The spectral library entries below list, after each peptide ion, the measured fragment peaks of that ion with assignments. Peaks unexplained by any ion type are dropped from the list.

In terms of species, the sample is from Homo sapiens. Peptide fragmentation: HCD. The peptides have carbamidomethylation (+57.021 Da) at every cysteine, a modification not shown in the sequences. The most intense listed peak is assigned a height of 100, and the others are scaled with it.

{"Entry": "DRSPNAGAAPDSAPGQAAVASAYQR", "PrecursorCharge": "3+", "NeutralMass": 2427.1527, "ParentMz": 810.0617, "mz": [695.349,840.397,865.452,283.140,1218.628,794.416,624.311,1210.545,936.489,609.815,812.401,769.360,537.280,282.110,213.088,1182.557,425.214,175.120,1052.473,354.177,300.119,1121.553,466.240,433.237,155.082,385.184,1139.519,371.156,794.894,570.262,303.180,272.133,255.109,286.152,186.088], "intensity": [100,70,65,62,57,57,55,44,44,35,29,27,27,24,22,21,20,15,14,14,14,14,12,7,6,6,6,5,5,5,4,3,3,3,3], "ion": ["y6","b9","y8","PNA internal","y12","y7","y5","b13","y9","y12^2+","a9","b8","y4","PDS-18 internal","PD internal","a13","PGQAA internal","y1","b11","APGQ internal","PDS internal","y11","y3","y8^2+","PG internal","b8^2+","b12","APDS internal","y16^2+","b5","y2","b2","b2-17","y2-17","NA internal"]}
ID confidence: 99%

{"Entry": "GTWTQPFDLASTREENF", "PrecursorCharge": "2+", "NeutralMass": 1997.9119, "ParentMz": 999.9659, "mz": [1425.667,159.092,327.145,953.434,446.204,882.392,428.194,1066.510,1181.545,556.256,1654.760,1553.710,1328.604,713.335,288.135,345.157,1536.699,230.115,1408.637,416.192,1407.654,120.081,768.360,270.125,360.157,101.072,795.360,694.311,260.139,398.184,574.261], "intensity": [100,32,15,13,12,10,10,10,9,7,6,6,6,5,5,5,5,5,4,4,4,4,2,2,2,2,2,2,2,2,1], "ion": ["y12","immonium W","b3-18","y8","b4","y7","b4-18","y9","y10","b5-18","y14","y13","y11","y12^2+","TW internal","b3","y13-17","TQ internal","y12-17","WTQ internal","y12-18","immonium F","y13-18^2+","TW-18 internal","PFD internal","immonium Q","y6","y5","TW-28 internal","WTQ-18 internal","b5"]}
ID confidence: 99%

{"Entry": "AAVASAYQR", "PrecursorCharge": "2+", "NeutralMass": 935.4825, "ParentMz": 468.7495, "mz": [695.349,624.311,242.150,175.120,537.280,143.082,466.242,143.118,794.420,115.087,171.113,677.339,136.076,678.328,158.092,303.179,212.103,449.212,292.131,230.114,159.077,112.087], "intensity": [100,96,29,25,24,22,21,20,20,18,15,14,9,5,4,4,3,3,2,2,2,2], "ion": ["y6","y5","b3","y1","y4","b2","y3","AV-28 internal","y7","a2","AV internal","y6-18","immonium Y","y6-17","y1-17","y2","ASA-18 internal","y3-17","YQ internal","ASA internal","AS internal","immonium R-17"]}
ID confidence: 99%